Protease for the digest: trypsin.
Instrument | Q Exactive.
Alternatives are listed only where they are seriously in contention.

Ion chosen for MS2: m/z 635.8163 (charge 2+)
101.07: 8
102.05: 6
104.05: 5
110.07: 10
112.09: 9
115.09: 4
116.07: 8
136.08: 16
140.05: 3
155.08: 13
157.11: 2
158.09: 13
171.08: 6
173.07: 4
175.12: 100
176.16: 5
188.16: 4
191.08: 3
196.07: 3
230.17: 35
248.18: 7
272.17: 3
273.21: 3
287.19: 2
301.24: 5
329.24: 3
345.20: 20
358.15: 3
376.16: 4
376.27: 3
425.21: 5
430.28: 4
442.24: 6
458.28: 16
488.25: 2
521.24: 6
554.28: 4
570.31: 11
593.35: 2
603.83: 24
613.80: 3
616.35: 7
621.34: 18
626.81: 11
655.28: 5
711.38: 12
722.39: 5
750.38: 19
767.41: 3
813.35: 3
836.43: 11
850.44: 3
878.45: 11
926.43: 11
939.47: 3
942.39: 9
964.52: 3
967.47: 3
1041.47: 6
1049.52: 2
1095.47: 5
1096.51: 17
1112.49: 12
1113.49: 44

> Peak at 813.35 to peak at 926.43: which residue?
Spacing 113.08 -> leucine or isoleucine (L/I), residue mass 113.08.

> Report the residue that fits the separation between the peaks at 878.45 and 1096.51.
The gap amounts to 218.06; the matching residue is tryptophan (W) with dioxidation at residue mass 218.07.

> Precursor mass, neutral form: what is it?
In daltons, 1269.618, from (m/z − 1.00728) × 2.

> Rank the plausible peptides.
[TMT6plex]-DIYEQW[Dioxidation]R
Chance of being right: 90%
Alternative assignments: nothing close

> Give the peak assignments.
y1 +R (175.12); y3 +QW[Dioxidation] (521.24); y5 +YE (813.35); y6 +I (926.43); b1 +[TMT6plex]-D (345.20); b2 +I (458.28); b3 +Y (621.34); b4 +E (750.38); b5 +Q (878.45); b6 +W[Dioxidation] (1096.51); y1-H2O (157.11); y1-NH3 (158.09); y2-NH3 (376.16); a2 (430.28); a3 (593.35); a4 (722.39); a5 (850.44); p-H2O 2+ (626.81); immonium Q (101.07); immonium E (102.05); immonium R-NH3 (112.09); immonium Y (136.08); whole tag (230.17)

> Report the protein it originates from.
60S ribosomal protein L10 (NEMVEDRAFT_v1g178746, A7RJH6), residues 179 to 185.

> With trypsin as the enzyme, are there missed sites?
Zero.

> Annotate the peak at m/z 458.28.
The m/z 458.28 peak is b2, meaning the first 2 residues (DI), charge 1+.